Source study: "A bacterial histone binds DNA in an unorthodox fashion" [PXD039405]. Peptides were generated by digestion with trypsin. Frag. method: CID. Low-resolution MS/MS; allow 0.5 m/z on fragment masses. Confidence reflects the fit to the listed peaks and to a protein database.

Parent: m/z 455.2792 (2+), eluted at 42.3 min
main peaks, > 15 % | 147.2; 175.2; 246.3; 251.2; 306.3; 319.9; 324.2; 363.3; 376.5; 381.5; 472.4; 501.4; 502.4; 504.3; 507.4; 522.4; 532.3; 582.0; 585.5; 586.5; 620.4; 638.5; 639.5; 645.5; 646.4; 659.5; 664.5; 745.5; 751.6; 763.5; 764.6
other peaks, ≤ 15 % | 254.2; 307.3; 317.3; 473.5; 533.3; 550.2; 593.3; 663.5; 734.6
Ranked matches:
#1 GTLHIAAVK	near certain
Modified residues: none | Formula: C41H72N12O11 | Monoisotopic mass: 908.5444 Da | Explained intensity: 64%
Assigned peaks: {"147.2": "y1", "246.3": "y2", "317.3": "y3", "501.4": "y5", "251.2": "y5^2", "638.5": "y6", "319.9": "y6^2", "751.6": "y7", "376.5": "y7^2", "522.4": "b5", "593.3": "b6", "664.5": "b7", "763.5": "b8", "734.6": "y7-NH3", "254.2": "b3-H2O", "504.3": "b5-H2O", "646.4": "b7-H2O", "745.5": "b8-H2O", "502.4": "y5 M+1", "639.5": "y6 M+1", "764.6": "b8 M+1"}